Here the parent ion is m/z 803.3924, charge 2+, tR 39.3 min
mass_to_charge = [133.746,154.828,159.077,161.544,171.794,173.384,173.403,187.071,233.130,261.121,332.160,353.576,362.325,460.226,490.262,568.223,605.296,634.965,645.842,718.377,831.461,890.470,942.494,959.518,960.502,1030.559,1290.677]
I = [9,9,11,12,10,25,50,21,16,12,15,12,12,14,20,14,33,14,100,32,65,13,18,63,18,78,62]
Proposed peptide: GEEPYAQLIDDVTR (prob. 99%)
Modified residues: none; Chemical formula: C69H108N18O26; Theoretical neutral mass: 1604.7682 Da; Precursor mass error: +1.3 ppm; Bonds covered: 8 of 13; Protein: Glucose-6-phosphate 1-dehydrogenase (zwf1, A0A0D8FXE6); Location: 390-403; Species: Ferrimicrobium acidiphilum
Ion assignments: y4 at 490.262, y5 at 605.296, y6 at 718.377, y7 at 831.461, y8 at 959.518, y9 at 1030.559, y11 at 1290.677, y11(2+) at 645.842, b2 at 187.071, y8-17 at 942.494, a2 at 159.077, internal-PYA at 332.160, internal-PYAQ at 460.226

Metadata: The sample comes from Ferrimicrobium acidiphilum DSM 19497. Sample conditions: run type: fraction series; strain: DSM 19497; material: cells; fraction: basic reverse phase fraction 06. Digestion: trypsin. Tandem mass spectra were obtained on Orbitrap Fusion by means of HCD fragmentation.